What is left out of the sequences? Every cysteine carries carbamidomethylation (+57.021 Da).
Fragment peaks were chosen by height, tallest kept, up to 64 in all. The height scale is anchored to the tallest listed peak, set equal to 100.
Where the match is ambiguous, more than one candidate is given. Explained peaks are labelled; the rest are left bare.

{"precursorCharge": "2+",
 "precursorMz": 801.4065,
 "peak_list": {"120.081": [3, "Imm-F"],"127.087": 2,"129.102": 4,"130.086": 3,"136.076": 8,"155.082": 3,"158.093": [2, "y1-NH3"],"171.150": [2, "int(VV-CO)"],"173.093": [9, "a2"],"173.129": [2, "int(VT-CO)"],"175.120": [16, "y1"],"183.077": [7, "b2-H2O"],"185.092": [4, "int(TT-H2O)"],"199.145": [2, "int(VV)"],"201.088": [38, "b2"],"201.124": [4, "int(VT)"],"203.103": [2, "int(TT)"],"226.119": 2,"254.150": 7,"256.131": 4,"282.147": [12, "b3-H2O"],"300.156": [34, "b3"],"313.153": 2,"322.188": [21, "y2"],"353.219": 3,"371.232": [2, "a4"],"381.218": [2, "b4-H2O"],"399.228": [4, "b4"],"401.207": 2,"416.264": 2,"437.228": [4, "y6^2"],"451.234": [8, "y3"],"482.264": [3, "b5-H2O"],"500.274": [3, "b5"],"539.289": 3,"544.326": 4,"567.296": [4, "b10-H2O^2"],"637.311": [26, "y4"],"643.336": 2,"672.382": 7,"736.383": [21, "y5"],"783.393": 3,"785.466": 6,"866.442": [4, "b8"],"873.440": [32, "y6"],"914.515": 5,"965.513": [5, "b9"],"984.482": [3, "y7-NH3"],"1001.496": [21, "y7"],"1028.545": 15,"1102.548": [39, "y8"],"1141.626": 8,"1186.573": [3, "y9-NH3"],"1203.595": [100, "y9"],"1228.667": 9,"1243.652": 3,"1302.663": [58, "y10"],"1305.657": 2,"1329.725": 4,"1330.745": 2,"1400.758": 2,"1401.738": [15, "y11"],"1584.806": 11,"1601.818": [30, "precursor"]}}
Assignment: EAVVTTQHVWEFR (99%)
Formula: C73H108N20O21
Calculated mass: 1600.7998 Da
Mass error: -0.8 ppm
Matched intensity: 81%
Cleavages seen: 11 of 12
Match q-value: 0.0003
From protein: Beta-galactosidase (lacZ, A0A7H8UJY5)
Position in protein: 838-850
Species: Enterobacter cloacae
Order taken from the database: E1-A2

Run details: Derived from Enterobacter cloacae. Sample conditions: strain: ATCC 23355; material: cell lysate; extract: streptavidin enrichment of click-labelled proteins. Enzymatic digestion was performed using trypsin. The spectra were recorded on Q Exactive Plus. Fragments with a clear isotope pattern were recalculated as singly charged ions.